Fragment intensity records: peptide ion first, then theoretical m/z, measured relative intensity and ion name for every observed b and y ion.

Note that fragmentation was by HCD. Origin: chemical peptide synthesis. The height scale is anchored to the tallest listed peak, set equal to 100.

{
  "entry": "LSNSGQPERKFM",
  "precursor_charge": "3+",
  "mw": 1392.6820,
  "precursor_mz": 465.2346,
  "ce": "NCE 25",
  "peakList": [[150.058, 2.10, "y1"], [201.123, 16.76, "b2"], [291.165, 0.62, "y4 2+"], [297.127, 2.60, "y2"], [315.166, 0.51, "b3"], [402.198, 0.69, "b4"], [404.213, 5.07, "y6 2+"], [468.242, 0.65, "y7 2+"], [496.753, 8.56, "y8 2+"], [540.269, 18.32, "y9 2+"], [581.323, 1.58, "y4"], [597.290, 68.02, "y10 2+"], [622.823, 1.09, "b11 2+"], [640.806, 100.00, "y11 2+"], [807.418, 14.29, "y6"], [935.477, 0.62, "y7"], [992.498, 1.18, "y8"], [1079.530, 0.73, "y9"]]
}

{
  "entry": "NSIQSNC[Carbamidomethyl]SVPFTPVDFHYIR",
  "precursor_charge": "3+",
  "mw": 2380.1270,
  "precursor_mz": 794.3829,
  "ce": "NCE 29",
  "peakList": [[175.119, 14.03, "y1"], [202.082, 41.53, "b2"], [288.203, 4.86, "y2"], [294.666, 2.18, "y4 2+"], [315.166, 48.39, "b3"], [368.200, 2.90, "y5 2+"], [425.714, 2.08, "y6 2+"], [443.225, 11.58, "b4"], [451.266, 11.82, "y3"], [475.248, 2.84, "y7 2+"], [523.775, 67.48, "y8 2+"], [574.298, 28.47, "y9 2+"], [588.325, 11.58, "y4"], [644.300, 7.85, "b6"], [696.359, 76.51, "y11 2+"], [735.394, 26.29, "y5"], [745.893, 8.26, "y12 2+"], [789.409, 6.58, "y13 2+"], [804.331, 3.03, "b7"], [850.421, 20.73, "y6"], [869.424, 4.00, "y14 2+"], [926.446, 2.69, "y15 2+"], [949.489, 8.32, "y7"], [969.962, 8.53, "y16 2+"], [990.431, 7.02, "b9"], [1033.991, 6.52, "y17 2+"], [1046.542, 100.00, "y8"], [1147.589, 23.28, "y9"], [1294.658, 8.09, "y10"], [1391.711, 86.08, "y11"], [1490.779, 3.23, "y12"]]
}

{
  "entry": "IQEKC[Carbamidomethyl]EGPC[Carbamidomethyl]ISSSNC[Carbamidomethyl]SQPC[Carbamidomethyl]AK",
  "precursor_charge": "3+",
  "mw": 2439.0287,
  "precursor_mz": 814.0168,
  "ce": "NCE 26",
  "peakList": [[147.113, 3.87, "y1"], [218.150, 3.57, "y2"], [242.150, 25.42, "b2"], [371.193, 7.07, "b3"], [378.181, 4.13, "y3"], [423.195, 2.19, "b7 2+"], [425.681, 3.02, "y7 2+"], [471.721, 3.70, "b8 2+"], [475.233, 100.00, "y4"], [482.702, 3.05, "y8 2+"], [526.218, 2.22, "y9 2+"], [551.736, 23.07, "b9 2+"], [569.734, 4.22, "y10 2+"], [603.292, 4.44, "y5"], [608.278, 7.42, "b10 2+"], [613.250, 4.59, "y11 2+"], [651.794, 8.78, "b11 2+"], [659.318, 4.31, "b5"], [669.792, 2.51, "y12 2+"], [690.324, 21.03, "y6"], [788.361, 10.60, "b6"], [795.848, 2.78, "b14 2+"], [798.334, 9.30, "y14 2+"], [826.845, 4.15, "y15 2+"], [845.382, 16.61, "b7"], [850.355, 19.46, "y7"], [875.863, 4.18, "b15 2+"], [919.379, 1.91, "b16 2+"], [964.398, 24.45, "y8"], [971.382, 3.88, "y17 2+"], [983.409, 4.17, "b17 2+"], [1035.429, 7.75, "y18 2+"], [1051.430, 28.98, "y9"], [1099.950, 26.22, "y19 2+"], [1102.466, 14.60, "b9"], [1138.462, 38.82, "y10"], [1163.980, 2.89, "y20 2+"], [1215.550, 13.35, "b10"], [1225.494, 57.76, "y11"], [1302.582, 5.13, "b11"], [1338.578, 8.59, "y12"], [1498.608, 2.40, "y13"], [1595.661, 2.20, "y14"]]
}

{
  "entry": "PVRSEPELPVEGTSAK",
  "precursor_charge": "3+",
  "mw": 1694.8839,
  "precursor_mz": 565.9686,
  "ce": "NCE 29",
  "peakList": [[147.113, 3.42, "y1"], [197.128, 8.52, "b2"], [218.150, 1.27, "y2"], [285.156, 2.41, "b5 2+"], [305.182, 2.19, "y3"], [333.682, 12.34, "b6 2+"], [353.230, 1.06, "b3"], [394.711, 100.00, "y8 2+"], [398.203, 43.73, "b7 2+"], [406.230, 1.47, "y4"], [440.262, 0.65, "b4"], [451.253, 8.25, "y9 2+"], [454.745, 24.99, "b8 2+"], [463.251, 12.24, "y5"], [503.272, 7.50, "b9 2+"], [552.806, 0.67, "b10 2+"], [564.301, 1.44, "y11 2+"], [569.304, 16.35, "b5"], [592.294, 32.15, "y6"], [666.357, 1.61, "b6"], [691.362, 21.84, "y7"], [750.389, 0.95, "y14 2+"], [788.415, 96.34, "y8"], [795.400, 90.77, "b7"], [799.923, 0.82, "y15 2+"], [901.499, 5.14, "y9"], [908.484, 50.10, "b8"], [1030.542, 0.56, "y10"], [1104.605, 0.39, "b10"]]
}

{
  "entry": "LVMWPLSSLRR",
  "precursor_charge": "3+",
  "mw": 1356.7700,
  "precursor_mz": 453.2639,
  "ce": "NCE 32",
  "peakList": [[175.119, 12.96, "y1"], [213.160, 19.71, "b2"], [309.688, 1.01, "y5 2+"], [344.200, 0.83, "b3"], [366.230, 2.28, "y6 2+"], [414.756, 100.00, "y7 2+"], [507.796, 41.70, "y8 2+"], [531.336, 1.49, "y4"], [573.316, 94.92, "y9 2+"], [618.368, 6.00, "y5"], [622.850, 25.83, "y10 2+"], [731.452, 4.20, "y6"], [828.505, 18.38, "y7"]]
}

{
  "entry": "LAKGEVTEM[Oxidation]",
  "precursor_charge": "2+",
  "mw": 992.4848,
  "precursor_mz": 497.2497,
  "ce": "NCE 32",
  "peakList": [[166.053, 100.00, "y1"], [185.128, 6.79, "b2"], [295.096, 9.10, "y2"], [313.223, 2.50, "b3"], [370.245, 3.39, "b4"], [396.144, 8.52, "y3"], [495.212, 1.23, "y4"], [499.287, 12.38, "b5"], [598.356, 17.40, "b6"], [699.404, 11.93, "b7"], [809.371, 10.77, "y7"], [828.446, 15.60, "b8"], [880.408, 9.11, "y8"]]
}

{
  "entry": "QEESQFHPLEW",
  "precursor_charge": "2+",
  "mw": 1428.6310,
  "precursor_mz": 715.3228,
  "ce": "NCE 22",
  "peakList": [[205.097, 100.00, "y1"], [258.108, 39.97, "b2"], [334.140, 28.98, "y2"], [387.151, 17.41, "b3"], [447.224, 2.48, "y3"], [474.183, 8.59, "b4"], [522.251, 10.86, "y8 2+"], [544.277, 87.40, "y4"], [548.757, 3.35, "b9 2+"], [586.772, 8.77, "y9 2+"], [602.242, 5.79, "b5"], [613.278, 69.58, "b10 2+"], [651.293, 2.41, "y10 2+"], [681.336, 39.82, "y5"], [749.310, 7.92, "b6"], [828.404, 50.78, "y6"], [886.369, 27.76, "b7"], [956.462, 22.03, "y7"], [1043.495, 46.53, "y8"], [1096.506, 16.27, "b9"], [1172.537, 46.22, "y9"], [1225.548, 10.41, "b10"], [1301.580, 6.12, "y10"]]
}

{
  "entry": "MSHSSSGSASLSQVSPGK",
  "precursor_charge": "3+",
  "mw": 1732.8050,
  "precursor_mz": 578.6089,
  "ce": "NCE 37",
  "peakList": [[147.113, 9.96, "y1"], [204.134, 15.75, "y2"], [301.187, 100.00, "y3"], [356.139, 7.05, "b3"], [388.219, 47.36, "y4"], [443.171, 5.84, "b4"], [487.287, 17.92, "y5"], [530.203, 4.14, "b5"], [615.346, 6.70, "y6"], [617.235, 2.71, "b6"], [674.256, 7.02, "b7"], [702.378, 33.33, "y7"], [761.288, 9.80, "b8"], [815.462, 4.68, "y8"], [832.325, 9.47, "b9"], [902.494, 2.80, "y9"], [919.357, 12.04, "b10"]]
}

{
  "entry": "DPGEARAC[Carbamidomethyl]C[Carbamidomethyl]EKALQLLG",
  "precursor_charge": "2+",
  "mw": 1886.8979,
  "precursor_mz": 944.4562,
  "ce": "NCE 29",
  "peakList": [[189.123, 2.73, "y2"], [213.087, 2.11, "b2"], [270.108, 2.42, "b3"], [302.207, 2.20, "y3"], [399.151, 4.93, "b4"], [430.266, 4.84, "y4"], [470.188, 2.06, "b5"], [543.350, 1.45, "y5"], [573.719, 1.31, "b10 2+"], [626.289, 3.75, "b6"], [637.766, 5.23, "b11 2+"], [673.285, 13.84, "b12 2+"], [697.326, 3.12, "b7"], [729.827, 19.49, "b13 2+"], [742.482, 1.94, "y7"], [745.384, 4.70, "y13 2+"], [793.856, 17.19, "b14 2+"], [838.416, 3.78, "y15 2+"], [850.398, 29.27, "b15 2+"], [857.357, 4.90, "b8"], [886.943, 100.00, "y16 2+"], [906.940, 23.32, "b16 2+"], [1017.388, 2.61, "b9"], [1146.430, 9.78, "b10"], [1274.525, 4.15, "b11"], [1345.562, 3.04, "b12"], [1458.646, 1.46, "b13"]]
}

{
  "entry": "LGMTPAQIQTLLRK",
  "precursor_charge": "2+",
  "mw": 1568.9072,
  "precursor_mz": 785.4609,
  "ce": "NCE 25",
  "peakList": [[147.113, 2.45, "y1"], [171.113, 2.30, "b2"], [302.153, 14.88, "b3"], [303.214, 7.84, "y2"], [403.201, 26.27, "b4"], [416.298, 5.00, "y3"], [500.319, 1.71, "y8 2+"], [529.382, 3.23, "y4"], [535.838, 0.96, "y9 2+"], [571.291, 2.85, "b6"], [584.364, 100.00, "y10 2+"], [630.430, 7.61, "y5"], [634.888, 39.58, "y11 2+"], [699.349, 4.96, "b7"], [700.408, 14.76, "y12 2+"], [712.408, 8.67, "b13 2+"], [728.919, 17.11, "y13 2+"], [758.488, 14.42, "y6"], [812.433, 5.04, "b8"], [871.572, 12.78, "y7"], [940.492, 2.79, "b9"], [999.631, 12.89, "y8"], [1041.540, 1.61, "b10"], [1070.668, 4.75, "y9"], [1154.624, 1.27, "b11"], [1167.721, 92.19, "y10"], [1267.708, 1.86, "b12"], [1268.769, 6.51, "y11"], [1423.809, 0.96, "b13"]]
}

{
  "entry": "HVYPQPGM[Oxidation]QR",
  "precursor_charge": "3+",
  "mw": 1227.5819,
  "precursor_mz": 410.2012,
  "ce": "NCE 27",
  "peakList": [[175.119, 16.37, "y1"], [237.135, 23.84, "b2"], [249.129, 6.52, "b4 2+"], [302.647, 32.69, "y5 2+"], [303.178, 4.60, "y2"], [400.198, 100.00, "b3"], [450.213, 4.57, "y3"], [497.251, 2.90, "b4"], [507.234, 19.13, "y4"], [604.287, 97.07, "y5"], [625.309, 6.49, "b5"]]
}